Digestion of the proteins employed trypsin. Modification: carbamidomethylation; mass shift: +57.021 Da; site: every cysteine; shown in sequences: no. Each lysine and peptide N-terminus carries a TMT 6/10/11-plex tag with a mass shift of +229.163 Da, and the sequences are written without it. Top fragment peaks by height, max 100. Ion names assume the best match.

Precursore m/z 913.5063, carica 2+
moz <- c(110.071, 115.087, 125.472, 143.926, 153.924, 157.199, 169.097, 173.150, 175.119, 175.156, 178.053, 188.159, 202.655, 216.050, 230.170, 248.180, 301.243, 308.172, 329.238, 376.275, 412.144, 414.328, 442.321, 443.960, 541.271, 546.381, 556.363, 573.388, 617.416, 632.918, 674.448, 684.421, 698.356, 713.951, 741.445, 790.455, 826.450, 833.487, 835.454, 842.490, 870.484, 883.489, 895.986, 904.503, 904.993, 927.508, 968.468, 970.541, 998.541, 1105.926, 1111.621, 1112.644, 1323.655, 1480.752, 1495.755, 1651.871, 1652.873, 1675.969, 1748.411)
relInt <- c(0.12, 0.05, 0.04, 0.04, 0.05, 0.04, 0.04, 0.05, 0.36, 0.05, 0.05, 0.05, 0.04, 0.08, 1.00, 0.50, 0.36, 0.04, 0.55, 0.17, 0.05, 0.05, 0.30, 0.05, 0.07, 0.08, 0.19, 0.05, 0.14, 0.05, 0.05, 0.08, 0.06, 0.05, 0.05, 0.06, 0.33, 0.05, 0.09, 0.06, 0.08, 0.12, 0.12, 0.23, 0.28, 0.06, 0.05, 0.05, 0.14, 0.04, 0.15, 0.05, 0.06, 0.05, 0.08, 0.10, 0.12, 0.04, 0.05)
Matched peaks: y1 +R = 175.119, b1 +V = 329.238, b2 +I = 442.321, b3 +N = 556.363, b4 +Q = 684.421, b5 +G = 741.445, b6 +E = 870.484, b7 +G = 927.508, b8 +A = 998.541, b9 +I = 1111.621, b14 = 1651.871, b14^2+ = 826.450, y6-NH3 = 698.356, y14-NH3 = 1480.752, a1 = 301.243, a2 = 414.328, a6 = 842.490, parent-H2O^2+ = 904.503, parent-NH3^2+ = 904.993, internal PA = 169.097, internal PARTD = 541.271, whole tag = 230.170, b14 iso1 = 1652.873
Interpretation: VINQGEGAIPARTDR
Confidence: 0.99
PTMs: only the fixed ones
Elemental formula: C74[13C]4H133N24[15N]O25
Mass error: -1.6 ppm
Cleavages seen: 10 of 14
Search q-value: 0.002
Neutral mass: 1824.998 Da
Order not fixed by the main ion series: P10-D14